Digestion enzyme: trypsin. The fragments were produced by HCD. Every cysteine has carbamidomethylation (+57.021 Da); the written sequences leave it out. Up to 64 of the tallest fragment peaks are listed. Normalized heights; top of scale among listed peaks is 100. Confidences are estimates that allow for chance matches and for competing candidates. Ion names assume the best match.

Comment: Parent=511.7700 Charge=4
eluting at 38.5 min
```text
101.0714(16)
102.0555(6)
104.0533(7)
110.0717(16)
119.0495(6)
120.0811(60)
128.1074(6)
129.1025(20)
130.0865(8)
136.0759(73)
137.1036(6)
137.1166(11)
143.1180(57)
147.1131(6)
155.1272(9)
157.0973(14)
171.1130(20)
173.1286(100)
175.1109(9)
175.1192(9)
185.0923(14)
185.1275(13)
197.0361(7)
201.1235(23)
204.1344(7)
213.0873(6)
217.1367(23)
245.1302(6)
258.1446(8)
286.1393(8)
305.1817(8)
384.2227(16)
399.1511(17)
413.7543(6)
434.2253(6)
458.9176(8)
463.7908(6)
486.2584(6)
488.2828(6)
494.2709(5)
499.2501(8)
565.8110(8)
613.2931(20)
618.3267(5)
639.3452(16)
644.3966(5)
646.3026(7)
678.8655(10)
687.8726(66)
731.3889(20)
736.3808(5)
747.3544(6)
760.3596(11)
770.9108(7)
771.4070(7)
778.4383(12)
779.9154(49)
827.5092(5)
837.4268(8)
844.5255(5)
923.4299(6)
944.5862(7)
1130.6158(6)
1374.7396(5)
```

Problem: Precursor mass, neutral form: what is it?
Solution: First m/z − 1.00728, then × 4: 2043.051 Da.

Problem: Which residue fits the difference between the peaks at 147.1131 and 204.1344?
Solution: The two peaks differ by 57.0213; this matches glycine (G), residue mass 57.0215.

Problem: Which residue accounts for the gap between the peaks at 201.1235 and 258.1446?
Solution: The gap is 57.0211, which matches glycine (G), residue mass 57.0215.

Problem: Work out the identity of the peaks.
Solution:
a2+ 173.1286
y12++ 687.8726
F immonium 120.0811
int GI-CO 143.1180
y14++ 779.9154
b2+ 201.1235
y1-H2O+ 129.1025
y13++ 731.3889
int GI 171.1130
y11++ 639.3452
int VG 157.0973
int PS 185.0923
y12-H2O++ 678.8655
int GID 286.1393
y1-NH3+ 130.0865
y10++ 565.8110
y12+++ 458.9176
y15++ 837.4268
b3+ 258.1446
y3+ 305.1817
y14-NH3++ 771.4070
y2+ 204.1344
y14-H2O++ 770.9108
y6+ 646.3026
y4+ 434.2253
int DP 213.0873
b5+ 486.2584
y1+ 147.1131
E immonium 102.0555
y10+ 1130.6158
int PF 245.1302
y12+ 1374.7396

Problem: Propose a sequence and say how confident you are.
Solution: TVGIDPSPFTVRKPDETGK
Estimated confidence: 90%

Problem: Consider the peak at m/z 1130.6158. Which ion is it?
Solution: The peak at m/z 1130.6158 is the ion y10+, which here means the last 10 residues (TVRKPDETGK), charge 1+.

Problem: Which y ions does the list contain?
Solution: y1, y2, y3, y4, y6, y10, y11, y12, y13, y14 and y15.

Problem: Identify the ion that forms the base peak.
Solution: The ion at m/z 173.1286 is a2+, corresponding to the first 2 residues (TV), charge 1+, minus CO.

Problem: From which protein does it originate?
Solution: Polyphosphoinositide phosphatase (FIG4, Q92562), residues 705 to 723.